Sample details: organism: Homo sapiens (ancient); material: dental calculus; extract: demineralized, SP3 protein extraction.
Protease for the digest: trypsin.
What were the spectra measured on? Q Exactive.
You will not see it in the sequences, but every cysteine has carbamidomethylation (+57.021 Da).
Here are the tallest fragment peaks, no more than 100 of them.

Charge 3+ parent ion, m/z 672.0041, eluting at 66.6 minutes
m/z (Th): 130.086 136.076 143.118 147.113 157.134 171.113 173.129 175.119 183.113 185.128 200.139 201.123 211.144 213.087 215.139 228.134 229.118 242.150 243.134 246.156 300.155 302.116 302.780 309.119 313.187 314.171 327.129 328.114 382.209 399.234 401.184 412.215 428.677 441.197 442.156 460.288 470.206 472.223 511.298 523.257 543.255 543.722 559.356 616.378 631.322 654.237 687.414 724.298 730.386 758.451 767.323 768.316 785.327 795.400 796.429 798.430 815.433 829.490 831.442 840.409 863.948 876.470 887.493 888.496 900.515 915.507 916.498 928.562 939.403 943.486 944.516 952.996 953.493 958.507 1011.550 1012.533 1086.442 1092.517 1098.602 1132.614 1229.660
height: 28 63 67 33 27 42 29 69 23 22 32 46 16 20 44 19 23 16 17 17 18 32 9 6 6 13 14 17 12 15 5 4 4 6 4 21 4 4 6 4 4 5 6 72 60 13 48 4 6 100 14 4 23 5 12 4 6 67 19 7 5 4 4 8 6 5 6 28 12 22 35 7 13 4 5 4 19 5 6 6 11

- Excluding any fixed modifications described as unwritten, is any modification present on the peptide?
  Yes, the peptide is modified: oxidation on M10.

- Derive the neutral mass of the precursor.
  Neutral mass: 2012.990 Da; formula: (m/z − 1.00728) × 3.

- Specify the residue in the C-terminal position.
  It is arginine (R).

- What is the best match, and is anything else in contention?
  ETNPDDLPGM[Oxidation]VAAAGVLTAR
Posterior probability: 0.99

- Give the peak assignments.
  {"175.119": "y1 +R", "246.156": "y2 +A", "460.288": "y4 +LT", "559.356": "y5 +V", "616.378": "y6 +G", "687.414": "y7 +A", "758.451": "y8 +A", "829.490": "y9 +A", "928.562": "y10 +V", "1132.614": "y12 +GM[Oxidation]", "1229.660": "y13 +P", "785.327": "b7", "939.403": "b9 +PG", "1086.442": "b10 +M[Oxidation]", "213.087": "b2-H2O", "327.129": "b3-H2O", "328.114": "b3-NH3", "654.237": "b6-H2O", "767.323": "b7-H2O", "228.134": "int. AGV", "242.150": "int. VAA", "302.116": "int. PGM[Oxidation]", "313.187": "int. VAAA", "401.184": "int. PGM[Oxidation]V", "441.197": "int. PDDL", "442.156": "int. NPDD", "472.223": "int. PGM[Oxidation]VA", "543.255": "int. PGM[Oxidation]VAA"}

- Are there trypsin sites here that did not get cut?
  Zero missed sites.